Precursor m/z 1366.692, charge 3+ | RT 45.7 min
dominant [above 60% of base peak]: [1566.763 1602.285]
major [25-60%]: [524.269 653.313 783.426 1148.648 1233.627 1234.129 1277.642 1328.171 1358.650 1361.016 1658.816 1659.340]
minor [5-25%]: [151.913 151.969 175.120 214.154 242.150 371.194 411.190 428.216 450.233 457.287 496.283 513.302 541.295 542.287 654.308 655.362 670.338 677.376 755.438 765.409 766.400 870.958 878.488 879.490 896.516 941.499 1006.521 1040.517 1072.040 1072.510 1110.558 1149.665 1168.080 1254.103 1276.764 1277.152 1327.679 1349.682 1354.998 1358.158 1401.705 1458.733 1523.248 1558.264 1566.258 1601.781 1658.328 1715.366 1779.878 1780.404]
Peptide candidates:
- QLEGIELIASENFTSPQVMEAAGSVLTNKYAEGYPGKR [probable]
Molecular formula: C180H285N47O60S
Explained intensity: 55%
Cleavages seen: 16 of 37
Species: Cellulophaga lytica
Peak annotations: 175.12 y1; 214.15 a2; 242.15 b2; 371.19 b3; 411.19 b4-NH3; 428.22 b4; 457.29 y4; 513.30 a5; 524.27 b5-NH3; 541.30 b5; 653.31 b6-NH3; 670.34 b6; 677.38 y6; 765.41 b7-H2O; 766.40 b7-NH3; 783.43 b7; 878.49 b8-H2O; 879.49 b8-NH3; 896.52 b8; 941.50 y18^2; 1040.52 y9; 1233.63 y23^2; 1234.13 y23^2 M+1; 1277.15 y24^2; 1277.64 y24^2 M+1; 1327.68 y25^2; 1361.02 precursor-NH3^3; 1566.26 y29^2; 1601.78 y30^2; 1602.29 b30-H2O^2; 1658.33 y31^2; 1658.82 y31^2 M+1

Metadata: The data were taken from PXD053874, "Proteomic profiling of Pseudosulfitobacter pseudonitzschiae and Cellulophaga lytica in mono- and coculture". The study's record names Cellulophaga lytica and Pseudosulfitobacter pseudonitzschiae. Recorded for this sample: material: cells from agar colonies; medium: RMAR agar (1.2% agar). Digestion: trypsin. Tandem mass spectra were obtained on Orbitrap Exploris 480 by means of HCD fragmentation.